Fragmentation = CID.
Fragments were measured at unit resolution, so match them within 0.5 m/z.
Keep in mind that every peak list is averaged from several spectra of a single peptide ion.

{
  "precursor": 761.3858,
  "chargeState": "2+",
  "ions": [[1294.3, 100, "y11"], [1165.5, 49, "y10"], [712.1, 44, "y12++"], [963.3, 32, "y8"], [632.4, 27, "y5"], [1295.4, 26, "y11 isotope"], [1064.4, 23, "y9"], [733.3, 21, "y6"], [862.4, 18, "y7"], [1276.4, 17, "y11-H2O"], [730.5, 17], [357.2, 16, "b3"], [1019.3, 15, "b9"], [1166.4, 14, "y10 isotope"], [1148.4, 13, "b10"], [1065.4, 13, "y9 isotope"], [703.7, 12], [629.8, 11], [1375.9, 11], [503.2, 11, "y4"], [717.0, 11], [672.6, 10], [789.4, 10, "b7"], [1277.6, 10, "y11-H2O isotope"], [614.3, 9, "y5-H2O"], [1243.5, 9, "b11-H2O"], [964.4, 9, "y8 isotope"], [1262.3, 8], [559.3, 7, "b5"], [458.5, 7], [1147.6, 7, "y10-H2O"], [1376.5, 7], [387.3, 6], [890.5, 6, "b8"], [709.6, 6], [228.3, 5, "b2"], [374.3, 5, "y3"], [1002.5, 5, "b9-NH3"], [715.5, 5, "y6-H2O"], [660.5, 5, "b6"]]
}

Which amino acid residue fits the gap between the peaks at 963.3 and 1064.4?
The interval measures 101.1 and matches threonine (T), residue mass 101.0.

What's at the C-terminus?
Lysine (K).

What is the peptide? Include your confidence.
VKETTTETEELNK
Certainty: high

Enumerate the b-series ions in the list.
b2, b3, b5, b6, b7, b8, b9 and b10.

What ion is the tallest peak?
m/z 1294.3 is identified as y11, representing the last 11 residues (ETTTETEELNK), charge 1+.

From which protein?
Heat shock protein 90 homolog (swo1, P41887), residues 255 to 267.

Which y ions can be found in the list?
y3, y4, y5, y6, y7, y8, y9, y10, y11 and y12.